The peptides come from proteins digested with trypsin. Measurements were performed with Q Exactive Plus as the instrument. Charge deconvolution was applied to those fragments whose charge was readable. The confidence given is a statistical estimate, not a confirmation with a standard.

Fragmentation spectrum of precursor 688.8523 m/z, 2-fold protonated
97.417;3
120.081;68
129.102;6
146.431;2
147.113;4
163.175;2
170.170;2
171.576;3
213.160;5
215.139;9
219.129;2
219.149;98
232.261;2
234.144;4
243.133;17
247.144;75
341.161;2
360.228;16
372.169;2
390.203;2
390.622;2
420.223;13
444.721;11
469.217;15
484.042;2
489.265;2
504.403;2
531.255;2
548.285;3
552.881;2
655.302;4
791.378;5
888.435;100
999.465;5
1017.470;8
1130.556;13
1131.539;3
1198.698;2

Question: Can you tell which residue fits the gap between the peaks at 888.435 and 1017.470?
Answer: A gap of 129.035 fits glutamate (E), residue mass 129.043.

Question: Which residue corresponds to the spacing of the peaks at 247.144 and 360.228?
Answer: Between the peaks lies a gap of 113.084, matching leucine or isoleucine (L/I), for which the residue mass is 113.084.

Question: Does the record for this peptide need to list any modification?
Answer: No, there is none to report.

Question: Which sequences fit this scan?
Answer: FVLEPGWQWSK
Match confidence: confident, 99%

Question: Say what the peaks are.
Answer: [(120.081, "imm. F"), (129.102, "y1-H2O"), (147.113, "y1"), (213.160, "int(VL)"), (215.139, "int(LE-CO)"), (219.149, "a2"), (234.144, "y2"), (243.133, "int(LE)"), (247.144, "b2"), (341.161, "int(PGW)"), (360.228, "b3"), (420.223, "y3"), (444.721, "y7 2+"), (469.217, "int(PGWQ)"), (489.265, "b4"), (531.255, "y4-NH3"), (548.285, "y4"), (655.302, "int(PGWQW)"), (791.378, "y6"), (888.435, "y7"), (999.465, "y8-H2O"), (1017.470, "y8"), (1130.556, "y9")]

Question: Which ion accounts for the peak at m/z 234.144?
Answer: m/z 234.144 corresponds to y2, i.e. the last 2 residues (SK), charge 1+.